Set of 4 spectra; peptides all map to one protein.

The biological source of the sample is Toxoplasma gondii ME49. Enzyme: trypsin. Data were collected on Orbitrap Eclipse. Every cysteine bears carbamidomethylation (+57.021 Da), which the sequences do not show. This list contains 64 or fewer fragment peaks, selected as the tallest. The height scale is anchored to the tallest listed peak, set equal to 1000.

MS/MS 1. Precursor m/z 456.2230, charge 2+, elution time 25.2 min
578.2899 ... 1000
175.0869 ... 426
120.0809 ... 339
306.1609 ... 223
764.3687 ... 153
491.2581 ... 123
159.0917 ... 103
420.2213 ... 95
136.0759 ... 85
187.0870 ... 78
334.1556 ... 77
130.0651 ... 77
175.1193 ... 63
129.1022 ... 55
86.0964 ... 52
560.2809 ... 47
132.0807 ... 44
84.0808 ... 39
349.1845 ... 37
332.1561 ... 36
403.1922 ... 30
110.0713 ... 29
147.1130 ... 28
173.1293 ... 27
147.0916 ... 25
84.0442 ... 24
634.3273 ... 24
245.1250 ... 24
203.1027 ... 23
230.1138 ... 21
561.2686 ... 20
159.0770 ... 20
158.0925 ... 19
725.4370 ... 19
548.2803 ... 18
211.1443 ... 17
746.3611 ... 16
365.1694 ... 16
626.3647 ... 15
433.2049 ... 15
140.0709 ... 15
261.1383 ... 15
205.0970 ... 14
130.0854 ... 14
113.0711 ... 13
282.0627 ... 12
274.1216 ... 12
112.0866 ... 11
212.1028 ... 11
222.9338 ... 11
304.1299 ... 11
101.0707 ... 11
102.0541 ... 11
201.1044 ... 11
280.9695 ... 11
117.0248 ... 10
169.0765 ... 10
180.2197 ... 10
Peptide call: FWSAASSR
Estimated confidence: 0.99
Explained peaks:
578.2899 ... 1000 "y6"
175.0869 ... 426 "unknown"
120.0809 ... 339 "immonium F"
306.1609 ... 223 "a2"
764.3687 ... 153 "y7"
491.2581 ... 123 "y5"
159.0917 ... 103 "immonium W"
420.2213 ... 95 "y4"
136.0759 ... 85 "unknown"
187.0870 ... 78 "unknown"
334.1556 ... 77 "b2"
130.0651 ... 77 "unknown"
175.1193 ... 63 "y1"
129.1022 ... 55 "unknown"
86.0964 ... 52 "unknown"
560.2809 ... 47 "y6-H2O"
132.0807 ... 44 "unknown"
84.0808 ... 39 "unknown"
349.1845 ... 37 "y3"
332.1561 ... 36 "y3-NH3"
403.1922 ... 30 "y4-NH3"
110.0713 ... 29 "unknown"
147.1130 ... 28 "unknown"
173.1293 ... 27 "unknown"
147.0916 ... 25 "unknown"
84.0442 ... 24 "unknown"
634.3273 ... 24 "unknown"
245.1250 ... 24 "y2-NH3"
203.1027 ... 23 "unknown"
230.1138 ... 21 "internal SAA"
561.2686 ... 20 "y6-NH3"
159.0770 ... 20 "internal SA"
158.0925 ... 19 "y1-NH3"
725.4370 ... 19 "unknown"
548.2803 ... 18 "unknown"
211.1443 ... 17 "unknown"
746.3611 ... 16 "y7-H2O"
365.1694 ... 16 "unknown"
626.3647 ... 15 "unknown"
433.2049 ... 15 "unknown"
140.0709 ... 15 "unknown"
261.1383 ... 15 "unknown"
205.0970 ... 14 "unknown"
130.0854 ... 14 "unknown"
113.0711 ... 13 "unknown"
282.0627 ... 12 "unknown"
274.1216 ... 12 "internal WS"
112.0866 ... 11 "immonium R-NH3"
212.1028 ... 11 "internal SAA-H2O"
222.9338 ... 11 "unknown"
304.1299 ... 11 "unknown"
101.0707 ... 11 "unknown"
102.0541 ... 11 "unknown"
201.1044 ... 11 "unknown"
280.9695 ... 11 "unknown"
117.0248 ... 10 "unknown"
169.0765 ... 10 "unknown"
180.2197 ... 10 "unknown"

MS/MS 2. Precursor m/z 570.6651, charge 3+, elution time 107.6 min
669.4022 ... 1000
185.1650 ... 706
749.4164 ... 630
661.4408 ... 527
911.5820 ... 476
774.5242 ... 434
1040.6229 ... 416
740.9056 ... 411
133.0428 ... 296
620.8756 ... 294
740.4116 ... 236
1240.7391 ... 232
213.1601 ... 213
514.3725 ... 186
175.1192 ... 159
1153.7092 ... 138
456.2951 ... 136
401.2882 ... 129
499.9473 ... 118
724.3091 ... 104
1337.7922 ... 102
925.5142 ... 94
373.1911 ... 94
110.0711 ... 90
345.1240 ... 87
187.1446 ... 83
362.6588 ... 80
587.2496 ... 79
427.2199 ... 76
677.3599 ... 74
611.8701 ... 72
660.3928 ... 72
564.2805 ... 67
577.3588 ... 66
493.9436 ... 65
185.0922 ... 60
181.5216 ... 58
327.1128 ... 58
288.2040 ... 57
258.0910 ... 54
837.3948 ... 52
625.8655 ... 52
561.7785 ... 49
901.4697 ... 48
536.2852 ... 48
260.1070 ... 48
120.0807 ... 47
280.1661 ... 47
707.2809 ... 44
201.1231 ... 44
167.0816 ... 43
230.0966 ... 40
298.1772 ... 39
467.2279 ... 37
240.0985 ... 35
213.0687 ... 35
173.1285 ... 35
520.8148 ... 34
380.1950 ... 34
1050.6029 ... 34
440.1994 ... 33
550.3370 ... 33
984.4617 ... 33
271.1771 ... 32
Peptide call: LVCPSLEHLFILLR
Estimated confidence: 0.99
Explained peaks:
669.4022 ... 1000 "y11(2+)"
185.1650 ... 706 "a2"
749.4164 ... 630 "y12(2+)"
661.4408 ... 527 "y5"
911.5820 ... 476 "y7"
774.5242 ... 434 "y6"
1040.6229 ... 416 "y8"
740.9056 ... 411 "y12-NH3(2+)"
133.0428 ... 296 "immonium C(cam)"
620.8756 ... 294 "y10(2+)"
740.4116 ... 236 "y12-H2O(2+)"
1240.7391 ... 232 "y10"
213.1601 ... 213 "b2"
514.3725 ... 186 "y4"
175.1192 ... 159 "y1"
1153.7092 ... 138 "y9"
456.2951 ... 136 "y7(2+)"
401.2882 ... 129 "y3"
499.9473 ... 118 "y12(3+)"
724.3091 ... 104 "unknown"
1337.7922 ... 102 "y11"
925.5142 ... 94 "unknown"
373.1911 ... 94 "b3"
110.0711 ... 90 "immonium H"
345.1240 ... 87 "internal CPS"
187.1446 ... 83 "unknown"
362.6588 ... 80 "unknown"
587.2496 ... 79 "unknown"
427.2199 ... 76 "internal PSLE"
677.3599 ... 74 "internal PSLEHL"
611.8701 ... 72 "y10-H2O(2+)"
660.3928 ... 72 "y11-H2O(2+)"
564.2805 ... 67 "internal PSLEH"
577.3588 ... 66 "y9(2+)"
493.9436 ... 65 "unknown"
185.0922 ... 60 "internal PS"
181.5216 ... 58 "unknown"
327.1128 ... 58 "internal CPS-H2O"
288.2040 ... 57 "y2"
258.0910 ... 54 "internal CP"
837.3948 ... 52 "unknown"
625.8655 ... 52 "unknown"
561.7785 ... 49 "unknown"
901.4697 ... 48 "unknown"
536.2852 ... 48 "unknown"
260.1070 ... 48 "internal VC"
120.0807 ... 47 "immonium F"
280.1661 ... 47 "internal PSL-H2O"
707.2809 ... 44 "unknown"
201.1231 ... 44 "internal SL"
167.0816 ... 43 "internal PS-H2O"
230.0966 ... 40 "internal CP-CO"
298.1772 ... 39 "internal PSL"
467.2279 ... 37 "internal SLEH"
240.0985 ... 35 "unknown"
213.0687 ... 35 "unknown"
173.1285 ... 35 "internal SL-CO"
520.8148 ... 34 "y8(2+)"
380.1950 ... 34 "internal LEH"
1050.6029 ... 34 "unknown"
440.1994 ... 33 "unknown"
550.3370 ... 33 "unknown"
984.4617 ... 33 "unknown"
271.1771 ... 32 "y2-NH3"

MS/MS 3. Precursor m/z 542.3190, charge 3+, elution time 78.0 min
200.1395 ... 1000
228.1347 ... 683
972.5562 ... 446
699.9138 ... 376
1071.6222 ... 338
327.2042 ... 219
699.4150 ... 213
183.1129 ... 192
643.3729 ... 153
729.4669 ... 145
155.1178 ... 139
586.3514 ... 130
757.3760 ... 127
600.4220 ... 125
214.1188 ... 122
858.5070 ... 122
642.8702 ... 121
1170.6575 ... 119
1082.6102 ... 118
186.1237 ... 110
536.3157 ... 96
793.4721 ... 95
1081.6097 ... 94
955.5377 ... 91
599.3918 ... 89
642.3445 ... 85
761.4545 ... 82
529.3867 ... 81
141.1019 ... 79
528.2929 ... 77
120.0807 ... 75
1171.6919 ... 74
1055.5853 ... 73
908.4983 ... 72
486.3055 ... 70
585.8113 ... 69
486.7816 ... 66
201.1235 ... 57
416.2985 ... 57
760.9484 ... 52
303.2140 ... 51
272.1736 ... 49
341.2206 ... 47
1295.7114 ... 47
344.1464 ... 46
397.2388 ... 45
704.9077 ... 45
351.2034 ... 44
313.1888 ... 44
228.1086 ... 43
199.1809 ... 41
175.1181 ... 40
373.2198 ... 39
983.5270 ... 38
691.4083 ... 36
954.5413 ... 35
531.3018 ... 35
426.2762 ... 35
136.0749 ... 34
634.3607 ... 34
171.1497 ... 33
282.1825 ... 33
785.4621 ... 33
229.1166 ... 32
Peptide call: NILNVVNEEALLRK
Estimated confidence: 0.99
Explained peaks:
200.1395 ... 1000 "a2"
228.1347 ... 683 "b2"
972.5562 ... 446 "y8"
699.9138 ... 376 "unknown"
1071.6222 ... 338 "y9"
327.2042 ... 219 "internal LNV"
699.4150 ... 213 "y12(2+)"
183.1129 ... 192 "unknown"
643.3729 ... 153 "y11(2+) M+1"
729.4669 ... 145 "y6"
155.1178 ... 139 "unknown"
586.3514 ... 130 "unknown"
757.3760 ... 127 "unknown"
600.4220 ... 125 "y5"
214.1188 ... 122 "internal NV"
858.5070 ... 122 "y7"
642.8702 ... 121 "y11(2+)"
1170.6575 ... 119 "unknown"
1082.6102 ... 118 "unknown"
186.1237 ... 110 "internal NV-CO"
536.3157 ... 96 "y9(2+)"
793.4721 ... 95 "unknown"
1081.6097 ... 94 "unknown"
955.5377 ... 91 "y8-NH3"
599.3918 ... 89 "unknown"
642.3445 ... 85 "unknown"
761.4545 ... 82 "unknown"
529.3867 ... 81 "y4"
141.1019 ... 79 "unknown"
528.2929 ... 77 "unknown"
120.0807 ... 75 "unknown"
1171.6919 ... 74 "unknown"
1055.5853 ... 73 "unknown"
908.4983 ... 72 "unknown"
486.3055 ... 70 "unknown"
585.8113 ... 69 "unknown"
486.7816 ... 66 "y8(2+)"
201.1235 ... 57 "unknown"
416.2985 ... 57 "y3"
760.9484 ... 52 "unknown"
303.2140 ... 51 "y2"
272.1736 ... 49 "unknown"
341.2206 ... 47 "b3"
1295.7114 ... 47 "unknown"
344.1464 ... 46 "unknown"
397.2388 ... 45 "unknown"
704.9077 ... 45 "unknown"
351.2034 ... 44 "unknown"
313.1888 ... 44 "internal NVV"
228.1086 ... 43 "unknown"
199.1809 ... 41 "unknown"
175.1181 ... 40 "unknown"
373.2198 ... 39 "unknown"
983.5270 ... 38 "unknown"
691.4083 ... 36 "unknown"
954.5413 ... 35 "y8-H2O"
531.3018 ... 35 "unknown"
426.2762 ... 35 "internal LNVV"
136.0749 ... 34 "unknown"
634.3607 ... 34 "y11-NH3(2+)"
171.1497 ... 33 "unknown"
282.1825 ... 33 "unknown"
785.4621 ... 33 "unknown"
229.1166 ... 32 "unknown"
Another precursor seems to contribute: IDDLDFDGHLLTPR (3+, m/z 542.94): 175.1181: y1 | 272.1736: y2 | 344.1464: b3 | 373.2198: y3 | 486.3055: y4 | 599.3918: y5 | 793.4721: y7 | 908.4983: y8

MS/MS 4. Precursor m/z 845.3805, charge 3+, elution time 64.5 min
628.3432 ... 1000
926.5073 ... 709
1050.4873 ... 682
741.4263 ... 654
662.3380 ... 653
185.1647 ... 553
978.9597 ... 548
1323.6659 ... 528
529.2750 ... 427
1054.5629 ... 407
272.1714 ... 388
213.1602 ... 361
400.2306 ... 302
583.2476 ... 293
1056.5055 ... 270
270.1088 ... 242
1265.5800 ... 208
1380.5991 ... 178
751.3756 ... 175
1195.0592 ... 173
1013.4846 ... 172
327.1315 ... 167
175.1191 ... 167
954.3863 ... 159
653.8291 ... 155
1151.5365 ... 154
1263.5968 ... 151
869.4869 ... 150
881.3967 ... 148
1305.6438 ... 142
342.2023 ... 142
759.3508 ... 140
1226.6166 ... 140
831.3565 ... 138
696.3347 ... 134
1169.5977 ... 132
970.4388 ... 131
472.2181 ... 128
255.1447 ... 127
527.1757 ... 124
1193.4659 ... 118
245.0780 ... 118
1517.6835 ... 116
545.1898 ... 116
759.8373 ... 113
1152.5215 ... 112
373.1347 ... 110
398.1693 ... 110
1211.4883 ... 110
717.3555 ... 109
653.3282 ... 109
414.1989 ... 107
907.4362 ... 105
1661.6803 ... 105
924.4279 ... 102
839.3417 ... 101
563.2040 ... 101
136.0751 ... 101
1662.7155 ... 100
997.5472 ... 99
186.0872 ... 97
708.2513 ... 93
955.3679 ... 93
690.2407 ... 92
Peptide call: SSDGSEYLDEQPGDGAGQIVEQPR
Estimated confidence: 0.99
Explained peaks:
628.3432 ... 1000 "y5"
926.5073 ... 709 "y8"
1050.4873 ... 682 "unknown"
741.4263 ... 654 "y6"
662.3380 ... 653 "y13(2+)"
185.1647 ... 553 "unknown"
978.9597 ... 548 "unknown"
1323.6659 ... 528 "y13"
529.2750 ... 427 "y4"
1054.5629 ... 407 "y10"
272.1714 ... 388 "y2"
213.1602 ... 361 "unknown"
400.2306 ... 302 "y3"
583.2476 ... 293 "unknown"
1056.5055 ... 270 "unknown"
270.1088 ... 242 "internal PGD"
1265.5800 ... 208 "unknown"
1380.5991 ... 178 "unknown"
751.3756 ... 175 "unknown"
1195.0592 ... 173 "unknown"
1013.4846 ... 172 "unknown"
327.1315 ... 167 "internal PGDG"
175.1191 ... 167 "y1"
954.3863 ... 159 "unknown"
653.8291 ... 155 "y13-NH3(2+)"
1151.5365 ... 154 "unknown"
1263.5968 ... 151 "unknown"
869.4869 ... 150 "y7"
881.3967 ... 148 "unknown"
1305.6438 ... 142 "y13-H2O"
342.2023 ... 142 "unknown"
759.3508 ... 140 "unknown"
1226.6166 ... 140 "y12"
831.3565 ... 138 "unknown"
696.3347 ... 134 "unknown"
1169.5977 ... 132 "y11"
970.4388 ... 131 "unknown"
472.2181 ... 128 "unknown"
255.1447 ... 127 "y2-NH3"
527.1757 ... 124 "unknown"
1193.4659 ... 118 "b11-H2O"
245.0780 ... 118 "internal DE"
1517.6835 ... 116 "unknown"
545.1898 ... 116 "b6-H2O"
759.8373 ... 113 "unknown"
1152.5215 ... 112 "unknown"
373.1347 ... 110 "internal DEQ"
398.1693 ... 110 "internal QPGD"
1211.4883 ... 110 "b11"
717.3555 ... 109 "y14-H2O(2+)"
653.3282 ... 109 "y13-H2O(2+)"
414.1989 ... 107 "unknown"
907.4362 ... 105 "unknown"
1661.6803 ... 105 "unknown"
924.4279 ... 102 "unknown"
839.3417 ... 101 "b8"
563.2040 ... 101 "b6"
136.0751 ... 101 "immonium Y"
1662.7155 ... 100 "unknown"
997.5472 ... 99 "y9"
186.0872 ... 97 "internal GQ"
708.2513 ... 93 "b7-H2O"
955.3679 ... 93 "unknown"
690.2407 ... 92 "unknown"
Another precursor seems to contribute: VLEVNAVEHGSSTVPVVGSHDNTPSDEANYVR (4+, m/z 845.41): 213.1602: b2 | 342.2023: b3 | 751.3756: y6 | 1050.4873: y9 | 1151.5365: y10 | 1265.5800: y11 | 1380.5991: y12

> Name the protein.
Transmembrane protein (TGME49_204340, S8F2P8).

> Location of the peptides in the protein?
SSDGSEYLDEQPGDGAGQIVEQPR (98-121), NILNVVNEEALLRK (253-266), FWSAASSR (319-326), LVCPSLEHLFILLR (682-695).

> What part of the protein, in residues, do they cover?
60 of the 877 residues, or 7%.